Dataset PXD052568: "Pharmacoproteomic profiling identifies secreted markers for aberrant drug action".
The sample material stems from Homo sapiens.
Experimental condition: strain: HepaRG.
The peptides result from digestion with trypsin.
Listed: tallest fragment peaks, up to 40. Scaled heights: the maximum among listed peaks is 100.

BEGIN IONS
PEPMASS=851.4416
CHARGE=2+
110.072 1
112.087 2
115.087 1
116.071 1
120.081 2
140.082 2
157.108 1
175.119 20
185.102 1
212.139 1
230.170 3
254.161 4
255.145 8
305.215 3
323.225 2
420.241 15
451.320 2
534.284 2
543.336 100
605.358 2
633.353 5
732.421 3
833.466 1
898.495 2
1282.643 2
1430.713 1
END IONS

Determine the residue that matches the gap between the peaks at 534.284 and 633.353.
Gap 99.069: valine (V), residue mass 99.068.

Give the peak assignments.
ion	m/z
imm. R-NH3	112.09
imm. F	120.08
y1-H2O	157.11
y1	175.12
y2-H2O	254.16
y2-NH3	255.15
tag ion	305.22
b1	420.24
b3	534.28
a4	605.36
b4	633.35
b5	732.42
b6	833.47
y12	1282.64
b11	1430.71

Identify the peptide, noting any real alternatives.
  [TMTpro]-N[Deamidated]GGVVTTAFYDPR (0.99)

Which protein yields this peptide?
Large ribosomal subunit protein uL15m (MRPL15, Q9P015), residues 170 to 182.

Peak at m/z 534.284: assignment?
m/z 534.284 = b3; the first 3 residues (NGG), charge 1+.

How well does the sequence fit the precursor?
Taking 851.4420 as the calculated m/z, the error equals -0.5 ppm.